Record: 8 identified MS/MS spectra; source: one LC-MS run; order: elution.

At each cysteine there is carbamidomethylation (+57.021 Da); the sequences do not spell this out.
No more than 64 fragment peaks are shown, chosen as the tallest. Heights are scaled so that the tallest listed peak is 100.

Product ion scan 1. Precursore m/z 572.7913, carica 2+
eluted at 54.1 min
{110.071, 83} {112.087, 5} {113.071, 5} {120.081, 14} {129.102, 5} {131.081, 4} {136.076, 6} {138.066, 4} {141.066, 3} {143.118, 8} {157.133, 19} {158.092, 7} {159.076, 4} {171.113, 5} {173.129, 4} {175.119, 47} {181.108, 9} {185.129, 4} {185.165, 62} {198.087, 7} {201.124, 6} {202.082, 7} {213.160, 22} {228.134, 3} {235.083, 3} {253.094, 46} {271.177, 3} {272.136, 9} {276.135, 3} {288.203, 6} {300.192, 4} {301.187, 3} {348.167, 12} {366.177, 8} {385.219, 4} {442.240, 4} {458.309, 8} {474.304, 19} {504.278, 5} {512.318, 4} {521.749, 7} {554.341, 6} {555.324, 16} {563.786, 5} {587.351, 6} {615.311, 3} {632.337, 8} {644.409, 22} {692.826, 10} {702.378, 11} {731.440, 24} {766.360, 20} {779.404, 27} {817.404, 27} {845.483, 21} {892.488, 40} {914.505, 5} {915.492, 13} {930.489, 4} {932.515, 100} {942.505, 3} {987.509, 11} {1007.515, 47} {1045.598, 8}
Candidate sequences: {"HDIFQTLDR": 0.99}
Mods: none | Bond coverage: 6 of 8 | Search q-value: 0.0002 | Measured neutral mass: 1143.568 Da
Peak assignments:
{110.071, 83}(imm H) {112.087, 5}(imm R-NH3) {113.071, 5}(unknown) {120.081, 14}(imm F) {129.102, 5}(unknown) {131.081, 4}(unknown) {136.076, 6}(unknown) {138.066, 4}(unknown) {141.066, 3}(unknown) {143.118, 8}(unknown) {157.133, 19}(unknown) {158.092, 7}(y1-NH3) {159.076, 4}(unknown) {171.113, 5}(unknown) {173.129, 4}(unknown) {175.119, 47}(y1) {181.108, 9}(unknown) {185.129, 4}(unknown) {185.165, 62}(unknown) {198.087, 7}(unknown) {201.124, 6}(unknown) {202.082, 7}(unknown) {213.160, 22}(unknown) {228.134, 3}(unknown) {235.083, 3}(b2-H2O) {253.094, 46}(b2) {271.177, 3}(unknown) {272.136, 9}(y2-H2O) {276.135, 3}(unknown) {288.203, 6}(unknown) {300.192, 4}(unknown) {301.187, 3}(unknown) {348.167, 12}(b3-H2O) {366.177, 8}(b3) {385.219, 4}(y3-H2O) {442.240, 4}(unknown) {458.309, 8}(unknown) {474.304, 19}(unknown) {504.278, 5}(y4) {512.318, 4}(unknown) {521.749, 7}(unknown) {554.341, 6}(unknown) {555.324, 16}(unknown) {563.786, 5}(precursor-H2O++) {587.351, 6}(unknown) {615.311, 3}(y5-NH3) {632.337, 8}(y5) {644.409, 22}(unknown) {692.826, 10}(unknown) {702.378, 11}(unknown) {731.440, 24}(unknown) {766.360, 20}(unknown) {779.404, 27}(y6) {817.404, 27}(unknown) {845.483, 21}(unknown) {892.488, 40}(y7) {914.505, 5}(unknown) {915.492, 13}(unknown) {930.489, 4}(unknown) {932.515, 100}(unknown) {942.505, 3}(unknown) {987.509, 11}(unknown) {1007.515, 47}(y8) {1045.598, 8}(unknown)
Likely interfering peptide: VLSNSGISVIR (2+, m/z 572.84): b2 213.160, y2 288.203, b3 300.192, y4 474.304, y6 644.409, y7 731.440, y8 845.483, y9 932.515, y10 1045.598

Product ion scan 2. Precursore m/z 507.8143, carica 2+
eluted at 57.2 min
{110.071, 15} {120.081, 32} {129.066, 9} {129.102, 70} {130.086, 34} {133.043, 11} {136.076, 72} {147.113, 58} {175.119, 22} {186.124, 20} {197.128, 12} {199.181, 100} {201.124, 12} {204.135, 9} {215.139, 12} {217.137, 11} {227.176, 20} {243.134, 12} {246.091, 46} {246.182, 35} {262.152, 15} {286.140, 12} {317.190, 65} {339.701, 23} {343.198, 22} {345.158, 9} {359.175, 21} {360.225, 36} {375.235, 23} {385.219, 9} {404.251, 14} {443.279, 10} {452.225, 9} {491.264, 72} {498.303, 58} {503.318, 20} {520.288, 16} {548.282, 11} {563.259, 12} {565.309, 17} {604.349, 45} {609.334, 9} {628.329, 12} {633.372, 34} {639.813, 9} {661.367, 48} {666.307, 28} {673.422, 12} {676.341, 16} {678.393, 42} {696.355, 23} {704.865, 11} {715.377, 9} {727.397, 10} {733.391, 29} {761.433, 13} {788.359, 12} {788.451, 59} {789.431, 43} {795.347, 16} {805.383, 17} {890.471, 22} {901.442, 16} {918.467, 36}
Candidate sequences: {"IIDAVVGSLK": 0.99}
Mods: none | Bond coverage: 5 of 9 | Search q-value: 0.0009 | Measured neutral mass: 1013.614 Da
Peak assignments:
{110.071, 15}(unknown) {120.081, 32}(unknown) {129.066, 9}(unknown) {129.102, 70}(y1-H2O) {130.086, 34}(y1-NH3) {133.043, 11}(unknown) {136.076, 72}(unknown) {147.113, 58}(y1) {175.119, 22}(unknown) {186.124, 20}(unknown) {197.128, 12}(unknown) {199.181, 100}(a2) {201.124, 12}(unknown) {204.135, 9}(unknown) {215.139, 12}(unknown) {217.137, 11}(unknown) {227.176, 20}(b2) {243.134, 12}(unknown) {246.091, 46}(unknown) {246.182, 35}(unknown) {262.152, 15}(unknown) {286.140, 12}(unknown) {317.190, 65}(unknown) {339.701, 23}(unknown) {343.198, 22}(unknown) {345.158, 9}(unknown) {359.175, 21}(unknown) {360.225, 36}(unknown) {375.235, 23}(unknown) {385.219, 9}(unknown) {404.251, 14}(y4) {443.279, 10}(unknown) {452.225, 9}(unknown) {491.264, 72}(unknown) {498.303, 58}(unknown) {503.318, 20}(y5) {520.288, 16}(unknown) {548.282, 11}(unknown) {563.259, 12}(unknown) {565.309, 17}(unknown) {604.349, 45}(unknown) {609.334, 9}(unknown) {628.329, 12}(unknown) {633.372, 34}(unknown) {639.813, 9}(unknown) {661.367, 48}(unknown) {666.307, 28}(unknown) {673.422, 12}(y7) {676.341, 16}(unknown) {678.393, 42}(unknown) {696.355, 23}(unknown) {704.865, 11}(unknown) {715.377, 9}(unknown) {727.397, 10}(unknown) {733.391, 29}(unknown) {761.433, 13}(unknown) {788.359, 12}(unknown) {788.451, 59}(y8) {789.431, 43}(unknown) {795.347, 16}(unknown) {805.383, 17}(unknown) {890.471, 22}(unknown) {901.442, 16}(unknown) {918.467, 36}(unknown)
Likely interfering peptide: LLRDYQELMNVK (3+, m/z 507.94): y2 246.182, y3 360.225, y4 491.264, b4 498.303, y5 604.349, b5 661.367, y6 733.391, b7 918.467

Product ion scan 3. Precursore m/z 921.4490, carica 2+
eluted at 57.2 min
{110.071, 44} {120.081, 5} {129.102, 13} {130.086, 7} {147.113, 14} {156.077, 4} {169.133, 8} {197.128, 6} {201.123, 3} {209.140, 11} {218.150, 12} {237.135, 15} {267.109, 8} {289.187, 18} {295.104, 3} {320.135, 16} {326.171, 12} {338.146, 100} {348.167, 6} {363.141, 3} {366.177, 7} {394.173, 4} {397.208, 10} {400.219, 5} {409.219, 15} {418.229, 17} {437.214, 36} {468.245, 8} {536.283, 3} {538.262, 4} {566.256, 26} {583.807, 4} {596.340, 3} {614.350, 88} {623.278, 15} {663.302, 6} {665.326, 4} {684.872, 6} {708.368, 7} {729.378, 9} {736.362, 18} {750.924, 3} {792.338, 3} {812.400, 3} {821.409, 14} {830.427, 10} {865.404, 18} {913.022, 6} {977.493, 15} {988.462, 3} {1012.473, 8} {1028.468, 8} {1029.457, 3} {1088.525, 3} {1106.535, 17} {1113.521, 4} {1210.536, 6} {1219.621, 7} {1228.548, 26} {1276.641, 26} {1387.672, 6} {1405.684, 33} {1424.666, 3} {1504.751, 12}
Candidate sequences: {"AEHVEGLEFTDPVEAAK": 0.99}
Mods: none | Bond coverage: 15 of 16 | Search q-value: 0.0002 | Measured neutral mass: 1840.883 Da
Peak assignments:
{110.071, 44}(imm H) {120.081, 5}(imm F) {129.102, 13}(y1-H2O) {130.086, 7}(y1-NH3) {147.113, 14}(y1) {156.077, 4}(unknown) {169.133, 8}(int(PV-CO)) {197.128, 6}(int(PV)) {201.123, 3}(y2-NH3) {209.140, 11}(int(HV-CO)) {218.150, 12}(y2) {237.135, 15}(int(HV)) {267.109, 8}(int(EH)) {289.187, 18}(y3) {295.104, 3}(unknown) {320.135, 16}(b3-H2O) {326.171, 12}(int(PVE)) {338.146, 100}(b3) {348.167, 6}(int(EHV-H2O)) {363.141, 3}(unknown) {366.177, 7}(int(EHV)) {394.173, 4}(unknown) {397.208, 10}(int(PVEA)) {400.219, 5}(y4-H2O) {409.219, 15}(a4) {418.229, 17}(y4) {437.214, 36}(b4) {468.245, 8}(int(PVEAA)) {536.283, 3}(unknown) {538.262, 4}(a5) {566.256, 26}(b5) {583.807, 4}(unknown) {596.340, 3}(y6-H2O) {614.350, 88}(y6) {623.278, 15}(b6) {663.302, 6}(b12++) {665.326, 4}(unknown) {684.872, 6}(unknown) {708.368, 7}(a7) {729.378, 9}(y7) {736.362, 18}(b7) {750.924, 3}(unknown) {792.338, 3}(unknown) {812.400, 3}(unknown) {821.409, 14}(y15++) {830.427, 10}(y8) {865.404, 18}(b8) {913.022, 6}(unknown) {977.493, 15}(y9) {988.462, 3}(unknown) {1012.473, 8}(b9) {1028.468, 8}(unknown) {1029.457, 3}(unknown) {1088.525, 3}(y10-H2O) {1106.535, 17}(y10) {1113.521, 4}(b10) {1210.536, 6}(b11-H2O) {1219.621, 7}(y11) {1228.548, 26}(b11) {1276.641, 26}(y12) {1387.672, 6}(y13-H2O) {1405.684, 33}(y13) {1424.666, 3}(b13) {1504.751, 12}(y14)

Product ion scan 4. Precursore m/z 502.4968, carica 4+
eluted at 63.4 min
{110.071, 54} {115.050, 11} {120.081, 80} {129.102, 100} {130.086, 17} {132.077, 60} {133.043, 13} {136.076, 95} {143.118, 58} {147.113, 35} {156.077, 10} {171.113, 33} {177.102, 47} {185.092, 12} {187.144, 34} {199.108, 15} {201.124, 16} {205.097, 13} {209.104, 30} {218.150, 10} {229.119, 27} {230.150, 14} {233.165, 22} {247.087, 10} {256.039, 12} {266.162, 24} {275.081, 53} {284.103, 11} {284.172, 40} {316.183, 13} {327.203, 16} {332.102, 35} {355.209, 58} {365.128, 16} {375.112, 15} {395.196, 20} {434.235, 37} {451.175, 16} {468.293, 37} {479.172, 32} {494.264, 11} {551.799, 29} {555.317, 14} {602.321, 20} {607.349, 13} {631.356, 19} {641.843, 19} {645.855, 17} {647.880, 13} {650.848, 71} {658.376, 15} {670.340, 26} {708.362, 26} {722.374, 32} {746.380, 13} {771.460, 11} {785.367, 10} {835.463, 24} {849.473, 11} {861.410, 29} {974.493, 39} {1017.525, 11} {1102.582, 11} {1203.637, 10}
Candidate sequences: {"NCGFIDPTKLDDYLAHK": 0.99}
Mods: only the fixed ones | Bond coverage: 15 of 16 | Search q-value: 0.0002 | Measured neutral mass: 2005.958 Da
Peak assignments:
{110.071, 54}(imm H) {115.050, 11}(unknown) {120.081, 80}(imm F) {129.102, 100}(y1-H2O) {130.086, 17}(y1-NH3) {132.077, 60}(unknown) {133.043, 13}(imm C(cam)) {136.076, 95}(imm Y) {143.118, 58}(unknown) {147.113, 35}(y1) {156.077, 10}(unknown) {171.113, 33}(int(PT-CO)) {177.102, 47}(int(GF-CO)) {185.092, 12}(unknown) {187.144, 34}(unknown) {199.108, 15}(int(PT)) {201.124, 16}(int(ID-CO)) {205.097, 13}(int(GF)) {209.104, 30}(int(AH)) {218.150, 10}(unknown) {229.119, 27}(int(ID)) {230.150, 14}(int(TK)) {233.165, 22}(unknown) {247.087, 10}(a2) {256.039, 12}(unknown) {266.162, 24}(y2-H2O) {275.081, 53}(b2) {284.103, 11}(unknown) {284.172, 40}(y2) {316.183, 13}(y5++) {327.203, 16}(int(PTK)) {332.102, 35}(b3) {355.209, 58}(y3) {365.128, 16}(int(CGF)) {375.112, 15}(unknown) {395.196, 20}(unknown) {434.235, 37}(y11+++) {451.175, 16}(a4) {468.293, 37}(y4) {479.172, 32}(b4) {494.264, 11}(unknown) {551.799, 29}(y9++) {555.317, 14}(int(PTKLD)) {602.321, 20}(y10++) {607.349, 13}(unknown) {631.356, 19}(y5) {641.843, 19}(y11-H2O++) {645.855, 17}(unknown) {647.880, 13}(unknown) {650.848, 71}(y11++) {658.376, 15}(unknown) {670.340, 26}(int(PTKLDD)) {708.362, 26}(y12++) {722.374, 32}(unknown) {746.380, 13}(y6) {771.460, 11}(unknown) {785.367, 10}(unknown) {835.463, 24}(unknown) {849.473, 11}(unknown) {861.410, 29}(y7) {974.493, 39}(y8) {1017.525, 11}(unknown) {1102.582, 11}(y9) {1203.637, 10}(y10)

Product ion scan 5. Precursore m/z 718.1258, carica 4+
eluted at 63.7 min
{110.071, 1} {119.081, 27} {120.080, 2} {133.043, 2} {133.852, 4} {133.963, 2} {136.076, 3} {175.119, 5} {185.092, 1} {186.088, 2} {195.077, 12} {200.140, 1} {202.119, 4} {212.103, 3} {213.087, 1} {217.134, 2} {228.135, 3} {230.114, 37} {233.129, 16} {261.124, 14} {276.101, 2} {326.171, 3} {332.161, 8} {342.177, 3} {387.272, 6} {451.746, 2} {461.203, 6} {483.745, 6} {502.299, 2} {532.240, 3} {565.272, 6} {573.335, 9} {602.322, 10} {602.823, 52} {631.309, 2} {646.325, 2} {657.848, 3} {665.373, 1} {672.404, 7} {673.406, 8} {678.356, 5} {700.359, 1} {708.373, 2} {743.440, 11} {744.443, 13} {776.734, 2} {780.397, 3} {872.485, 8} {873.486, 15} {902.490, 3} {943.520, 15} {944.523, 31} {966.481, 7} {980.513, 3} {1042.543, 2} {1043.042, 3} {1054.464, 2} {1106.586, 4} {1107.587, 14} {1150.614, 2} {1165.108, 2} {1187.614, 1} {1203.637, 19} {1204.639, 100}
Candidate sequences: {"INNLSPFGPAVMHGQGVGITVDTFNKR": 0.90}
Mods: none | Bond coverage: 9 of 26 | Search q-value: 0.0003 | Measured neutral mass: 2868.474 Da
Peak assignments:
{110.071, 1}(imm H) {119.081, 27}(unknown) {120.080, 2}(imm F) {133.043, 2}(unknown) {133.852, 4}(unknown) {133.963, 2}(unknown) {136.076, 3}(unknown) {175.119, 5}(y1) {185.092, 1}(unknown) {186.088, 2}(unknown) {195.077, 12}(unknown) {200.140, 1}(a2) {202.119, 4}(unknown) {212.103, 3}(unknown) {213.087, 1}(unknown) {217.134, 2}(unknown) {228.135, 3}(b2) {230.114, 37}(unknown) {233.129, 16}(unknown) {261.124, 14}(unknown) {276.101, 2}(unknown) {326.171, 3}(unknown) {332.161, 8}(unknown) {342.177, 3}(b3) {387.272, 6}(unknown) {451.746, 2}(unknown) {461.203, 6}(unknown) {483.745, 6}(unknown) {502.299, 2}(unknown) {532.240, 3}(unknown) {565.272, 6}(unknown) {573.335, 9}(unknown) {602.322, 10}(unknown) {602.823, 52}(unknown) {631.309, 2}(unknown) {646.325, 2}(unknown) {657.848, 3}(unknown) {665.373, 1}(y5) {672.404, 7}(unknown) {673.406, 8}(unknown) {678.356, 5}(unknown) {700.359, 1}(unknown) {708.373, 2}(unknown) {743.440, 11}(unknown) {744.443, 13}(unknown) {776.734, 2}(y22+++) {780.397, 3}(y6) {872.485, 8}(unknown) {873.486, 15}(unknown) {902.490, 3}(unknown) {943.520, 15}(unknown) {944.523, 31}(unknown) {966.481, 7}(unknown) {980.513, 3}(y8) {1042.543, 2}(y20++) {1043.042, 3}(y20++ 13C) {1054.464, 2}(unknown) {1106.586, 4}(unknown) {1107.587, 14}(unknown) {1150.614, 2}(y10) {1165.108, 2}(unknown) {1187.614, 1}(unknown) {1203.637, 19}(unknown) {1204.639, 100}(unknown)
Likely interfering peptide: TQPYAEAVADLVR (2+, m/z 716.88): b2 230.114, y3 387.272, y4 502.299, y5 573.335, y6 672.404, y7 743.440, y8 872.485, y9 943.520, y10 1106.586, y11 1203.637

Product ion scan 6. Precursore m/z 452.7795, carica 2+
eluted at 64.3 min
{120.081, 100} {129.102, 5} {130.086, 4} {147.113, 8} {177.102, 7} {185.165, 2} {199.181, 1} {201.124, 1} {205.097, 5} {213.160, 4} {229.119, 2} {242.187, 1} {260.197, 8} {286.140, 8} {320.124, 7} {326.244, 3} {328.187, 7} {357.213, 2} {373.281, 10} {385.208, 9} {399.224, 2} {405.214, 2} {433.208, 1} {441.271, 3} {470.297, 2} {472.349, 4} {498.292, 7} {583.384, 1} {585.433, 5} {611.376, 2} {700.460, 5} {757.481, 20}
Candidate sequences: {"FGDIVLLK": 0.99}
Mods: none | Bond coverage: 7 of 7 | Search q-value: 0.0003 | Measured neutral mass: 903.544 Da
Peak assignments:
{120.081, 100}(imm F) {129.102, 5}(y1-H2O) {130.086, 4}(y1-NH3) {147.113, 8}(y1) {177.102, 7}(a2) {185.165, 2}(int(IV-CO)) {199.181, 1}(unknown) {201.124, 1}(int(DI-CO)) {205.097, 5}(b2) {213.160, 4}(int(IV)) {229.119, 2}(int(DI)) {242.187, 1}(y2-H2O) {260.197, 8}(y2) {286.140, 8}(int(GDI)) {320.124, 7}(b3) {326.244, 3}(int(IVL)) {328.187, 7}(int(DIV)) {357.213, 2}(unknown) {373.281, 10}(y3) {385.208, 9}(int(GDIV)) {399.224, 2}(unknown) {405.214, 2}(a4) {433.208, 1}(b4) {441.271, 3}(int(DIVL)) {470.297, 2}(unknown) {472.349, 4}(y4) {498.292, 7}(unknown) {583.384, 1}(unknown) {585.433, 5}(y5) {611.376, 2}(unknown) {700.460, 5}(y6) {757.481, 20}(y7)

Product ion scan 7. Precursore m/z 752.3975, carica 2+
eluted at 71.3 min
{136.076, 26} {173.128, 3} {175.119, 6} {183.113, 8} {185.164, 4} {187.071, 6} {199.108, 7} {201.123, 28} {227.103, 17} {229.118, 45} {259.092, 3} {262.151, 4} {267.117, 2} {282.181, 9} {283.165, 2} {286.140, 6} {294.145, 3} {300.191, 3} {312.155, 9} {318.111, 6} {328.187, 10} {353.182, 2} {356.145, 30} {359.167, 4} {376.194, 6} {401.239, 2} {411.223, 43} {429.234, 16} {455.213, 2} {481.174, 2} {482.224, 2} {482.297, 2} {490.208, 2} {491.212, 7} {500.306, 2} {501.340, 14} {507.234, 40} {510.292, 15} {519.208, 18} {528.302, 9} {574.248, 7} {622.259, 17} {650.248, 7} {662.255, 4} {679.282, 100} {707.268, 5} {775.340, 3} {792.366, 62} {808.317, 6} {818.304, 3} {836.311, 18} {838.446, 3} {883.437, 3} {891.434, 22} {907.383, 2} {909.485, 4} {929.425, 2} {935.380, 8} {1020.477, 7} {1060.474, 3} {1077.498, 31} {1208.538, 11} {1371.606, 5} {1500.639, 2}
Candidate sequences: {"(pyro)-QIQELAHDLGIQR": 0.90}
Mods: cyclisation to pyroglutamate on the N-terminus | Bond coverage: 5 of 12 | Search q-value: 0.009 | Measured neutral mass: 1502.780 Da
Peak assignments:
{136.076, 26}(unknown) {173.128, 3}(unknown) {175.119, 6}(y1) {183.113, 8}(unknown) {185.164, 4}(unknown) {187.071, 6}(unknown) {199.108, 7}(unknown) {201.123, 28}(unknown) {227.103, 17}(unknown) {229.118, 45}(unknown) {259.092, 3}(unknown) {262.151, 4}(unknown) {267.117, 2}(unknown) {282.181, 9}(unknown) {283.165, 2}(unknown) {286.140, 6}(unknown) {294.145, 3}(unknown) {300.191, 3}(unknown) {312.155, 9}(unknown) {318.111, 6}(unknown) {328.187, 10}(unknown) {353.182, 2}(b3) {356.145, 30}(unknown) {359.167, 4}(unknown) {376.194, 6}(unknown) {401.239, 2}(unknown) {411.223, 43}(y7-NH3++) {429.234, 16}(unknown) {455.213, 2}(unknown) {481.174, 2}(unknown) {482.224, 2}(b4) {482.297, 2}(unknown) {490.208, 2}(unknown) {491.212, 7}(unknown) {500.306, 2}(unknown) {501.340, 14}(unknown) {507.234, 40}(unknown) {510.292, 15}(unknown) {519.208, 18}(unknown) {528.302, 9}(unknown) {574.248, 7}(unknown) {622.259, 17}(unknown) {650.248, 7}(unknown) {662.255, 4}(unknown) {679.282, 100}(unknown) {707.268, 5}(unknown) {775.340, 3}(unknown) {792.366, 62}(unknown) {808.317, 6}(unknown) {818.304, 3}(unknown) {836.311, 18}(unknown) {838.446, 3}(y7) {883.437, 3}(unknown) {891.434, 22}(unknown) {907.383, 2}(unknown) {909.485, 4}(y8) {929.425, 2}(unknown) {935.380, 8}(unknown) {1020.477, 7}(unknown) {1060.474, 3}(unknown) {1077.498, 31}(unknown) {1208.538, 11}(unknown) {1371.606, 5}(unknown) {1500.639, 2}(unknown)
Likely interfering peptide: VEVTVPEEYMGEVIGDMNSR (3+, m/z 752.02): b2 229.118, y2 262.151, b3 328.187, y3 376.194, b4 429.234, y4 507.234, b5 528.302, y5 622.259, y6 679.282, y7 792.366, b8 883.437, y8 891.434, y9 1020.477, y10 1077.498, y11 1208.538, y12 1371.606, y13 1500.639

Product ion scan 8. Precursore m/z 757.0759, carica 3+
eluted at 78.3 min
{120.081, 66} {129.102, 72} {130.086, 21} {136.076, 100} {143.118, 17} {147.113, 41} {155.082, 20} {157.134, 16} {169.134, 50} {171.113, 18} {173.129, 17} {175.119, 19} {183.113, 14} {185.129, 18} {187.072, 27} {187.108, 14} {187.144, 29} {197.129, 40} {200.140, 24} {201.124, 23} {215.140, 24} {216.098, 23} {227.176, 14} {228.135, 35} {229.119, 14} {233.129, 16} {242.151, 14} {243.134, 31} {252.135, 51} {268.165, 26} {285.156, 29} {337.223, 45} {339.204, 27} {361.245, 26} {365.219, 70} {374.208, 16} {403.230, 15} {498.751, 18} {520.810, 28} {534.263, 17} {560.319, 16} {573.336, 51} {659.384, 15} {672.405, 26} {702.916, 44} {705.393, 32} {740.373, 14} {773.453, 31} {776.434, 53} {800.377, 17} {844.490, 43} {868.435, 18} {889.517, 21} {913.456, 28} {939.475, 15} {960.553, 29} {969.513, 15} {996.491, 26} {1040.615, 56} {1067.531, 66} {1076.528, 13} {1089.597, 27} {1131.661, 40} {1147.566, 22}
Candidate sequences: {"SMTGHLLGAAGAIEAIACALTIK": 0.99}
Mods: only the fixed ones | Bond coverage: 12 of 22 | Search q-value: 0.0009 | Measured neutral mass: 2268.206 Da
Peak assignments:
{120.081, 66}(unknown) {129.102, 72}(y1-H2O) {130.086, 21}(y1-NH3) {136.076, 100}(unknown) {143.118, 17}(unknown) {147.113, 41}(y1) {155.082, 20}(unknown) {157.134, 16}(unknown) {169.134, 50}(unknown) {171.113, 18}(unknown) {173.129, 17}(unknown) {175.119, 19}(unknown) {183.113, 14}(unknown) {185.129, 18}(unknown) {187.072, 27}(unknown) {187.108, 14}(unknown) {187.144, 29}(unknown) {197.129, 40}(unknown) {200.140, 24}(unknown) {201.124, 23}(unknown) {215.140, 24}(unknown) {216.098, 23}(unknown) {227.176, 14}(unknown) {228.135, 35}(unknown) {229.119, 14}(unknown) {233.129, 16}(unknown) {242.151, 14}(int(LGA)) {243.134, 31}(unknown) {252.135, 51}(unknown) {268.165, 26}(unknown) {285.156, 29}(unknown) {337.223, 45}(unknown) {339.204, 27}(unknown) {361.245, 26}(y3) {365.219, 70}(unknown) {374.208, 16}(unknown) {403.230, 15}(unknown) {498.751, 18}(b11++) {520.810, 28}(unknown) {534.263, 17}(b12++) {560.319, 16}(unknown) {573.336, 51}(unknown) {659.384, 15}(unknown) {672.405, 26}(unknown) {702.916, 44}(unknown) {705.393, 32}(y6) {740.373, 14}(b7) {773.453, 31}(unknown) {776.434, 53}(y7) {800.377, 17}(unknown) {844.490, 43}(unknown) {868.435, 18}(b9) {889.517, 21}(y8) {913.456, 28}(unknown) {939.475, 15}(b10) {960.553, 29}(y9) {969.513, 15}(unknown) {996.491, 26}(b11) {1040.615, 56}(unknown) {1067.531, 66}(b12) {1076.528, 13}(unknown) {1089.597, 27}(y10) {1131.661, 40}(unknown) {1147.566, 22}(unknown)

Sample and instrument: The digestion used trypsin. Peptides were fragmented with HCD and the spectra were recorded on Orbitrap Exploris 480.